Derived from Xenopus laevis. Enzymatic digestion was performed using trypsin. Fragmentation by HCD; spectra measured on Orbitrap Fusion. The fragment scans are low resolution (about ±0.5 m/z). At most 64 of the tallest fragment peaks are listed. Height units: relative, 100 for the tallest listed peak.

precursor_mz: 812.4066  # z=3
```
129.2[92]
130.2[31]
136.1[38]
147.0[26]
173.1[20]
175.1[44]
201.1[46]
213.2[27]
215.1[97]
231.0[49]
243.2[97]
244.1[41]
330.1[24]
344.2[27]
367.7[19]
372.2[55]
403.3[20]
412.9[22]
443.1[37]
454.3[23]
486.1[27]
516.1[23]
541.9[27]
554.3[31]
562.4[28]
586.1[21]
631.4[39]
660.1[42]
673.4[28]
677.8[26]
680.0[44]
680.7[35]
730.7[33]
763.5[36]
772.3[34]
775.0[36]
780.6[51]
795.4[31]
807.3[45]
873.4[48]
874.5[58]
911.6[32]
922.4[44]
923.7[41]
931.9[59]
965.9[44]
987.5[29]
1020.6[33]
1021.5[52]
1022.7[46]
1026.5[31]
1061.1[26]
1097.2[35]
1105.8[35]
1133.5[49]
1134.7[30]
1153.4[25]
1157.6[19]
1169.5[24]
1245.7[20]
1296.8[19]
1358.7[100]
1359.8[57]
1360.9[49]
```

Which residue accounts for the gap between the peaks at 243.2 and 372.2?
Between the peaks lies a gap of 129.0, matching glutamate (E), for which the residue mass is 129.0.

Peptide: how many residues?
Residues: 21.

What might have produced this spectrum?
IEEAMDGTETPQLFTVLQEKR
How sure: 99%
Competing matches: none in contention

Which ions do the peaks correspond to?
y1+	175.1
y5+	673.4
y6+	772.3
y7+	873.4
y8+	1020.6
y9+	1133.5
y10++	631.4
y11+	1358.7
y11++	680.0
y12++	730.7
y13++	795.4
y16++	931.9
y19++	1097.2
y20+++	775.0
b2+	243.2
b3+	372.2
b4+	443.1
a2+	215.1
a3+	344.2
y11+ isotope	1359.8